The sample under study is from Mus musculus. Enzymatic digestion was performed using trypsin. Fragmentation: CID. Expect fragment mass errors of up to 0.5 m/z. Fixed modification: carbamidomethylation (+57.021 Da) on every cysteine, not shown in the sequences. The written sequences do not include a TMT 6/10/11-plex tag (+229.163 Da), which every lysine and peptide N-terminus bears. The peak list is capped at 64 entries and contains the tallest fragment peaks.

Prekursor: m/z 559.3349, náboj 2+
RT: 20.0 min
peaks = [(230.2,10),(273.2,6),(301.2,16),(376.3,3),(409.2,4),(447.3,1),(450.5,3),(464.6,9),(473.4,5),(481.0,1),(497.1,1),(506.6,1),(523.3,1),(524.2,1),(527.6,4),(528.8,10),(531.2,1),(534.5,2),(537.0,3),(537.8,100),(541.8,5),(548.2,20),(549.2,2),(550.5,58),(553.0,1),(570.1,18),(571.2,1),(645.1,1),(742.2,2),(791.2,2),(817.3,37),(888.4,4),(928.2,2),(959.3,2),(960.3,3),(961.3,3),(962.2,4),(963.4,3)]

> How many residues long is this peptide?
Residue count: 7.

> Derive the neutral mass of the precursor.
The calculation (m/z − 1.00728) × 2 returns 1116.655 Da.

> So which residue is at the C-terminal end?
Lysine [K].

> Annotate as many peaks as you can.
ion	m/z
y1	376.3
y2	447.3
y3	548.2
y6	817.3
y6(2+)	409.2
b1	301.2
b4	570.1
b6	742.2
a1	273.2
precursor-18(2+)	550.5
y3 13C	549.2
b4 13C	571.2

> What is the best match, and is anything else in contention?
1. APGDTAK, very likely, 95%

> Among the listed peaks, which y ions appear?
y1, y2, y3 and y6.

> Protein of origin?
Peroxisomal biogenesis factor 19 (Pex19, Q8VCI5), residues 54 to 60.